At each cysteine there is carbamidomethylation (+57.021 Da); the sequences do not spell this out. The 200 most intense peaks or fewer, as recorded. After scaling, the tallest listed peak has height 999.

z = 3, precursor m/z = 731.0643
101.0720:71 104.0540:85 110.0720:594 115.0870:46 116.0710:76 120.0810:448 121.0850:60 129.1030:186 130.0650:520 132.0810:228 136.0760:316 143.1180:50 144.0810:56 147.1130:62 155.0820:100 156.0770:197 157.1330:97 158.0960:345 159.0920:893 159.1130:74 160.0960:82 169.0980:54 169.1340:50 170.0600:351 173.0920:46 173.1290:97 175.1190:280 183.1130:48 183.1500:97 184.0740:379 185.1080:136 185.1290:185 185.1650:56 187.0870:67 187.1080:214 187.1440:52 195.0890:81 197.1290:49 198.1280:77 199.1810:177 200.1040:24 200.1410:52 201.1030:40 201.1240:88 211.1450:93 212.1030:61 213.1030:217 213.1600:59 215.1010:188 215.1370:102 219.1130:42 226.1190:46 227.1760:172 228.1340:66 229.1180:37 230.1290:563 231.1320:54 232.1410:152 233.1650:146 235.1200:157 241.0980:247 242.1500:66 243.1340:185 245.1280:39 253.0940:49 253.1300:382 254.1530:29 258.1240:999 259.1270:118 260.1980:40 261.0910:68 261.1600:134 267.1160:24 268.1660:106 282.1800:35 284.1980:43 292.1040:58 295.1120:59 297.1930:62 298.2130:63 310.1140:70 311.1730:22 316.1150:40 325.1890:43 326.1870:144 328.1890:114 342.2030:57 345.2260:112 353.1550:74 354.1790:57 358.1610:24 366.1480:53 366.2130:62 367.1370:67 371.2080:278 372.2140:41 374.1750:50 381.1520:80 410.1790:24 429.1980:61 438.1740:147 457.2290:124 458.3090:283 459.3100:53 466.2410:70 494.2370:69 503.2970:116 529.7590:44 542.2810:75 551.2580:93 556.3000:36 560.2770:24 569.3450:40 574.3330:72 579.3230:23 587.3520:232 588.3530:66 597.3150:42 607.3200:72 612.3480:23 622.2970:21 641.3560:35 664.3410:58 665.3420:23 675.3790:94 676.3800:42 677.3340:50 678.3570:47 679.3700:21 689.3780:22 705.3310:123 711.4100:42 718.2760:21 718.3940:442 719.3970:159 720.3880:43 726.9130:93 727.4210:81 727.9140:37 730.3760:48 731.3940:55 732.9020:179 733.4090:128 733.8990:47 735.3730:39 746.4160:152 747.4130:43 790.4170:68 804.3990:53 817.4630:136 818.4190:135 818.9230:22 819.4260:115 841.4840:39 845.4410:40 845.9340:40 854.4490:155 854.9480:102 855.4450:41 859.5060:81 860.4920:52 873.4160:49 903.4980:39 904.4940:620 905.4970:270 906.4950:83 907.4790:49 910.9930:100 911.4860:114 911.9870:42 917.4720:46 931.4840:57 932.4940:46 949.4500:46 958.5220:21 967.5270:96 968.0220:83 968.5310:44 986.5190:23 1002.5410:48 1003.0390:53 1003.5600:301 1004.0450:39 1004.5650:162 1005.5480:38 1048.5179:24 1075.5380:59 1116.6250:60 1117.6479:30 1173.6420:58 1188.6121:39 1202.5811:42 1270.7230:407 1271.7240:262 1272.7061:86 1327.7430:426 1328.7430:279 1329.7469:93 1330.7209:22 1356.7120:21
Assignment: WALLAGDHGPGLVSVMELLGR - 0.99
Modifications: none
Elemental formula: C99H159N27O27S
Monoisotopic mass: 2190.1619 Da
Error: +4.2 ppm
Intensity explained: 52%
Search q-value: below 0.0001
Protein match: Glutamate--tRNA ligase, mitochondrial (NCU00466, Q7RXX9)
Position in protein: 591-611
Species: Neurospora crassa
Neutral mass: 2190.171 Da
Order not fixed by the main ion series: W1-A2, A5-G6, P10-G11
Explained peaks: 104.0540 is immonium M | 110.0720 is immonium H | 155.0820 is internal GP | 157.1330 is internal AL-CO | 159.0920 is immonium W | 159.1130 is internal VS-CO | 160.0960 is immonium W M+1 | 169.0980 is internal VS-H2O | 175.1190 is y1+ | 185.1290 is internal AL | 185.1650 is internal LV-CO | 187.1080 is internal VS | 195.0890 is internal HG | 199.1810 is internal LL-CO | 212.1030 is internal GPG | 213.1600 is internal LV | 227.1760 is internal LL | 230.1290 is a2+ | 231.1320 is a2+ M+1 | 232.1410 is y2+ | 242.1500 is internal LAG | 243.1340 is internal EL | 253.0940 is internal DH | 258.1240 is b2+ | 259.1270 is b2+ M+1 | 261.0910 is internal ME | 268.1660 is internal PGL | 284.1980 is internal LLG | 298.2130 is internal ALL | 310.1140 is internal GDH | 325.1890 is internal GPGL | 345.2260 is y3+ | 367.1370 is internal GDHG | 371.2080 is b3+ | 372.2140 is b3+ M+1 | 374.1750 is internal MEL | 381.1520 is internal AGDH | 458.3090 is y4+ | 459.3100 is y4+ M+1 | 569.3450 is y5-H2O+ | 587.3520 is y5+ | 588.3530 is y5+ M+1 | 612.3480 is b6+ | 718.3940 is y6+ | 719.3970 is y6+ M+1 | 732.9020 is y14++ | 733.4090 is y14++ M+1 | 790.4170 is y15++ | 817.4630 is y7+ | 845.4410 is y17-H2O++ | 854.4490 is y17++ | 854.9480 is y17++ M+1 | 855.4450 is y17++ M+2 | 904.4940 is y8+ | 905.4970 is y8+ M+1 | 906.4950 is y8+ M+2 | 910.9930 is y18++ | 958.5220 is y19-H2O++ | 967.5270 is y19++ | 968.0220 is y19++ M+1 | 968.5310 is y19++ M+2 | 1003.5600 is y9+ | 1004.5650 is y9+ M+1 | 1075.5380 is b11+ | 1188.6121 is b12+ | 1270.7230 is y12+ | 1271.7240 is y12+ M+1 | 1327.7430 is y13+ | 1328.7430 is y13+ M+1 | 1329.7469 is y13+ M+2 | 1356.7120 is b14-H2O+

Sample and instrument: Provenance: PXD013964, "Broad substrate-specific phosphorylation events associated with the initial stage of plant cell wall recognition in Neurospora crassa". Organism: Neurospora crassa. Sample details: strain: FGSC 2489; genotype: wild type; medium: Vogel's salts, pre-grown on 2% sucrose; treatment: D-galacturonic acid + L-rhamnose; dose: 1 mM each; time: 2 minute. The digesting enzyme was trypsin. Run on Q Exactive.